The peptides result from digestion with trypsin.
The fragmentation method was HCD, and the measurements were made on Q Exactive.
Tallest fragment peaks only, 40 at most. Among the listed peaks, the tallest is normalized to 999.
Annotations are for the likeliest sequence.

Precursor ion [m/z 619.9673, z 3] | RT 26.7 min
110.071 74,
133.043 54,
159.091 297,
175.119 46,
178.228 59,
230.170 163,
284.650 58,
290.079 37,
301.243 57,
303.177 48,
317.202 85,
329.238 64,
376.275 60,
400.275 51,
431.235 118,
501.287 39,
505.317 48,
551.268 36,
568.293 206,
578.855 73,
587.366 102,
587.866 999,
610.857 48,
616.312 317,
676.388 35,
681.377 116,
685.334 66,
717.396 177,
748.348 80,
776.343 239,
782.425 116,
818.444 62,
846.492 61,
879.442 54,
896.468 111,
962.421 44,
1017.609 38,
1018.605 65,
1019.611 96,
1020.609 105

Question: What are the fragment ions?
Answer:
y1 +R: 175.119
y2 +Q: 303.177
y3 +Q: 431.235
y4 +H: 568.293
y4++: 284.650
y5 +L: 681.377
y6 +T: 782.425
y7 +N: 896.468
b1 +(+229.16)-S: 317.202
b3 +PS: 501.287
b4 +D: 616.312
b5 +C(+57.02): 776.343
b6 +W: 962.421
y4-NH3: 551.268
y7-NH3: 879.442
a5: 748.348
H immonium: 110.071
C(cam) immonium: 133.043
W immonium: 159.091
tag ion: 230.170

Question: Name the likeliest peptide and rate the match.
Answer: (+229.16)-SPSDC(+57.02)WNTLHQQR (almost certain)

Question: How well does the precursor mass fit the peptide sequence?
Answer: Since the calculated m/z is 619.9670, the error works out to +0.5 ppm.

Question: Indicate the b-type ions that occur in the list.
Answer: b1, b3, b4, b5 and b6.

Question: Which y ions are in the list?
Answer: y1, y2, y3, y4, y5, y6 and y7.

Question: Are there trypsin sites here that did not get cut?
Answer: None.